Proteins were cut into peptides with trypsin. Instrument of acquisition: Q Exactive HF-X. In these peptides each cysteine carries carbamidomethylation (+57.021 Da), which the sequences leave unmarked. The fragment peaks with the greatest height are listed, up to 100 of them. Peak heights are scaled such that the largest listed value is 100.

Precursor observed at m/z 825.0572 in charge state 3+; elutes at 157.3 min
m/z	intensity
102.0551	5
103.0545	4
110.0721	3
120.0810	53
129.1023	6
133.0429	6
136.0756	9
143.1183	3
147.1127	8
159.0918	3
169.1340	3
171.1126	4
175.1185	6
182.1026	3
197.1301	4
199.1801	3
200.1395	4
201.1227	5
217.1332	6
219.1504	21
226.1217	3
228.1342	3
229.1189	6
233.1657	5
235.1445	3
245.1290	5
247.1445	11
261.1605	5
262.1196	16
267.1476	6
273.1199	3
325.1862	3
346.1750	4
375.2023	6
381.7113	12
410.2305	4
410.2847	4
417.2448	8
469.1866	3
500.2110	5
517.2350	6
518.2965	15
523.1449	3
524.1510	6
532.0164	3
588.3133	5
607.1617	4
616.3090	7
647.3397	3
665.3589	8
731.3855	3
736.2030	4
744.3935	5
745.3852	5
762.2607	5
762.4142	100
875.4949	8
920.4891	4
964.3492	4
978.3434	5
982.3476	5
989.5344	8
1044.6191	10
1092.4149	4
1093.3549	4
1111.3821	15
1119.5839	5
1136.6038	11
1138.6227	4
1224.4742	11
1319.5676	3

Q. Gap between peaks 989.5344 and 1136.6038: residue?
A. The interval measures 147.0694 and matches phenylalanine (F), residue mass 147.0684.

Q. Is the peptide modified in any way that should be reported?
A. None.

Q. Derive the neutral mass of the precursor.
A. 2472.150 Da, the result of (m/z minus 1.00728) times 3.

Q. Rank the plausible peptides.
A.
* FVESDCDEELLFNIPFTGNVK - 99%

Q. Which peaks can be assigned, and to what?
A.
  102.06 imm E
  120.08 imm F
  129.10 y1-18
  133.04 imm C(cam)
  147.11 y1
  200.14 int(NI-28)
  201.12 int(VE-28)
  217.13 int(PF-28)
  219.15 a2
  228.13 int(NI)
  229.12 int(VE)
  233.17 int(LF-28)
  245.13 int(PF)
  247.14 b2
  261.16 int(LF)
  262.12 int(FN)
  273.12 int(TGN)
  325.19 int(NIP)
  346.18 int(PFT)
  375.20 int(LFN)
  381.71 y7^2+
  417.24 y4
  518.30 y5
  616.31 int(PFTGNV)
  665.36 y6
  744.39 y7-18
  745.39 y7-17
  762.41 y7
  875.49 y8
  964.35 b8-18
  982.35 b8
  989.53 y9
  1111.38 b9
  1119.58 y10-17
  1136.60 y10
  1224.47 b10